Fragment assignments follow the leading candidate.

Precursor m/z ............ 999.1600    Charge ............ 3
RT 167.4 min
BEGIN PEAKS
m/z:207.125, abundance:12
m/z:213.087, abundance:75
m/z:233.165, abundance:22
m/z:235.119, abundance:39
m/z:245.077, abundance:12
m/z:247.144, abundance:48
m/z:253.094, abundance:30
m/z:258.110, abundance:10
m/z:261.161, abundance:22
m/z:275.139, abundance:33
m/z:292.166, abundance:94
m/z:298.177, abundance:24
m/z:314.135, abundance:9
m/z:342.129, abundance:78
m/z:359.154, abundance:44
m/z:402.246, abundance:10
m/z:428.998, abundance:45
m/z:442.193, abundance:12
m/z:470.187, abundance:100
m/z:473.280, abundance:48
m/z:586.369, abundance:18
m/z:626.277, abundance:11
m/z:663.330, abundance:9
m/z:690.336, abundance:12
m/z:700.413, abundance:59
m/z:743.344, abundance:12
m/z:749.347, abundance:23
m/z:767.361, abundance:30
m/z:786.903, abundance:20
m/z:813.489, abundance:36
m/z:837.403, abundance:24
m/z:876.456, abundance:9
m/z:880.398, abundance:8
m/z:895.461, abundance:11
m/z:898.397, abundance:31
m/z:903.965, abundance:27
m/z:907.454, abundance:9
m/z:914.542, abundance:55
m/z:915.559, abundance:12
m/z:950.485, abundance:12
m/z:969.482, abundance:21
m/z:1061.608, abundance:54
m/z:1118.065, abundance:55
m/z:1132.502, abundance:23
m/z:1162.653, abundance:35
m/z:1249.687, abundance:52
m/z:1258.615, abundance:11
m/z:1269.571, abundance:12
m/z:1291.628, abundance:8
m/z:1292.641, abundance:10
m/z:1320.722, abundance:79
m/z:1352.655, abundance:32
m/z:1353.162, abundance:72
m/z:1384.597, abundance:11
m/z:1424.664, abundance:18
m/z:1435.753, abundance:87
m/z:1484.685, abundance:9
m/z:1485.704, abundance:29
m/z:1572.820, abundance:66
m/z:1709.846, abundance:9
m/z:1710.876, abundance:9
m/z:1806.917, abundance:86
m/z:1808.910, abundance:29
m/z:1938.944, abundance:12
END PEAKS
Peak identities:
y3 402.246
y4 473.280
y5 586.369
y6 700.413
y7 813.489
y8 914.542
y9 1061.608
y10 1162.653
y11 1249.687
y12 1320.722
y13 1435.753
y14 1572.820
y14 2+ 786.903
y15 1709.846
y16 1806.917
y16 2+ 903.965
y17 2+ 969.482
y20 2+ 1118.065
y24 2+ 1352.655
b2 292.166
y16-NH3 2+ 895.461
b2-NH3 275.139
b6-H2O 743.344
b11-NH3 1269.571
int PH-CO 207.125
int PD 213.087
int PH 235.119
int DE 245.077
int HD 253.094
int EQ 258.110
int PSL 298.177
int PDE 342.129
int EQPS 442.193
int PDEQ 470.187
int PSLMPH 663.330
y24 2+ 13C 1353.162
Match: YKPDEQPSLMPHHDASTFTINIALNR [firm, 99%]
Molecular formula: C132H203N37O41S | Explained intensity: 73% | Bond coverage: 17 of 25 | Protein match: Procollagen-lysine,2-oxoglutarate 5-dioxygenase 1 (PLOD1, Q02809) | Residues: 645-670 | Taxon: Homo sapiens

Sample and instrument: The sample comes from Homo sapiens. Conditions of this sample: material: eutopic endometrial stromal cells; method: SILAC spike-in standard, Q Exactive LC-MS/MS. Protease: trypsin. The data were collected using HCD fragmentation.